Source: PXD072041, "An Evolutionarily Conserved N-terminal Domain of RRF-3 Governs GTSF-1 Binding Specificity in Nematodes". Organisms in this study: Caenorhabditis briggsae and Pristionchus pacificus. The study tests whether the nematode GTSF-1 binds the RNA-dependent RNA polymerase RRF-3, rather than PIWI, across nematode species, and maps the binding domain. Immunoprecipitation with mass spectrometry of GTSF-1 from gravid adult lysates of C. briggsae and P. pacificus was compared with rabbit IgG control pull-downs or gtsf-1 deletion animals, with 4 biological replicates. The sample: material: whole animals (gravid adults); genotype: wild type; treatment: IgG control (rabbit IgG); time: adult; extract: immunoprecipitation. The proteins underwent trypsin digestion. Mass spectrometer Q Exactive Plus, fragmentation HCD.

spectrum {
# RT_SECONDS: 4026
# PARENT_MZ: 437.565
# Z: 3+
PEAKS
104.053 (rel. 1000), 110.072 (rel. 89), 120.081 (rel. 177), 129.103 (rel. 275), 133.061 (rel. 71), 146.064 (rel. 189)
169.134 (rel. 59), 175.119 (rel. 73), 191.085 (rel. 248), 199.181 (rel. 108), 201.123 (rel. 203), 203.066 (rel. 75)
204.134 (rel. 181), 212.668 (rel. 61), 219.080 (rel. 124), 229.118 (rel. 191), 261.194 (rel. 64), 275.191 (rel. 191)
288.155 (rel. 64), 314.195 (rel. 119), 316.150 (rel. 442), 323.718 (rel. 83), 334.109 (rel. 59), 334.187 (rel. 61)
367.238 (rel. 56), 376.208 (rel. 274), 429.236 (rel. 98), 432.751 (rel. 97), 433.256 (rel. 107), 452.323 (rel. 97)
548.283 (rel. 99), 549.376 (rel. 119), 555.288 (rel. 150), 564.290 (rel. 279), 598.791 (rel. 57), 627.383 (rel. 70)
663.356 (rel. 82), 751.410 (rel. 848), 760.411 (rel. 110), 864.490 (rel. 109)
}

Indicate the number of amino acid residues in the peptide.
The peptide has 12 residues.

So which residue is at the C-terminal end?
The residue is lysine (K).

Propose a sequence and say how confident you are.
MSDIIPVHVDGK
Confidence in the match: confident, 99%
Next best: nothing close

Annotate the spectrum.
104.053 = M immonium; 110.072 = H immonium; 129.103 = y1-H2O+; 191.085 = a2+; 201.123 = int DI-CO; 203.066 = int SD; 204.134 = y2+; 219.080 = b2+; 229.118 = int DI; 316.150 = int SDI; 334.109 = b3+; 334.187 = int PVH; 376.208 = y7++; 429.236 = int SDII; 432.751 = y8++; 433.256 = int PVHV; 548.283 = int PVHVD; 555.288 = y5+; 751.410 = y7+; 864.490 = y8+
Another precursor seems to contribute: LKIPPPVNQFR, 3+, precursor 436.93. Ions: 175.119 = y1+; 452.323 = b4+; 549.376 = b5+; 564.290 = y4+; 663.356 = y5+; 760.411 = y6+